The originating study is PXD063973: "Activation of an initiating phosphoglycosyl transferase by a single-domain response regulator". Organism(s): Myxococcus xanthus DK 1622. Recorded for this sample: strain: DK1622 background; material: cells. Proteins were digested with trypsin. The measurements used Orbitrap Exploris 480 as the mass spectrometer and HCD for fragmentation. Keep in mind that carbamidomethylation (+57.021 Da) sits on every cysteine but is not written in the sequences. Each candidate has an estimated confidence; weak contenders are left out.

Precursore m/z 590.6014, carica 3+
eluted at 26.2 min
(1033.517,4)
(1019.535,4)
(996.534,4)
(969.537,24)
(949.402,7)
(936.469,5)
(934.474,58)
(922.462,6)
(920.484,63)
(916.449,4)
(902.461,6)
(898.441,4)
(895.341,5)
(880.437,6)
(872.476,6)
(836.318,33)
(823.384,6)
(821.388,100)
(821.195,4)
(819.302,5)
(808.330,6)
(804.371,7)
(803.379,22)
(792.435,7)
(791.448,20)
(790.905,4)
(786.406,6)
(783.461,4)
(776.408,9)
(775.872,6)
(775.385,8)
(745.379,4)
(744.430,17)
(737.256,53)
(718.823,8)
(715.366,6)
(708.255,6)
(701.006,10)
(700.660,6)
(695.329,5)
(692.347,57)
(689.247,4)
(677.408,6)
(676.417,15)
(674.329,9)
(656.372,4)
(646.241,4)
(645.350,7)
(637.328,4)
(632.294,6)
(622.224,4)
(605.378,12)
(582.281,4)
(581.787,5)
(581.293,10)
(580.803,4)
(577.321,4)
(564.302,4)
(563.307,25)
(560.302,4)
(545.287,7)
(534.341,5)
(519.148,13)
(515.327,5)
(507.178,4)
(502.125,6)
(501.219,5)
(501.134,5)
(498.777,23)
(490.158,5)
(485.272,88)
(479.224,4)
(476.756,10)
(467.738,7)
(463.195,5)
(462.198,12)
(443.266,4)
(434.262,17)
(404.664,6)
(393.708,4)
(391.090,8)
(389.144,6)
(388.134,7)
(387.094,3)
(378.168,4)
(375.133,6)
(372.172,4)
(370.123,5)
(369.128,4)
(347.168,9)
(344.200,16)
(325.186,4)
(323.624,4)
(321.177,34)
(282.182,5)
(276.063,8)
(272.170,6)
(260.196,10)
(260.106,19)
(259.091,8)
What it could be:
- FAQDCDVLEEELSSK: firm
Modifications: only the fixed ones
Formula: C74H116N18O30S
Precursor error: -0.1 ppm
Bonds covered: 10 of 14
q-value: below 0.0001
Precursor neutral mass: 1768.782 Da
Peaks accounted for:
- internal EE, 259.091
- internal DC, 276.063
- y_3, 321.177
- b_3, 347.168
- internal EEE-H2O, 370.123
- internal CDV, 375.133
- internal EEE, 388.134
- internal DCD, 391.090
- y_4, 434.262
- b_4, 462.198
- y_8 2+, 467.738
- internal DCDV, 490.158
- internal LEEE, 501.219
- internal QDCD, 519.148
- y_5-H2O, 545.287
- y_5, 563.307
- b_5, 622.224
- y_6-H2O, 674.329
- y_6, 692.347
- b_6, 737.256
- y_7-H2O, 803.379
- y_7-NH3, 804.371
- a_7, 808.330
- b_7-NH3, 819.302
- y_7, 821.388
- b_7, 836.318
- y_8-H2O, 916.449
- y_8, 934.474
- b_8, 949.402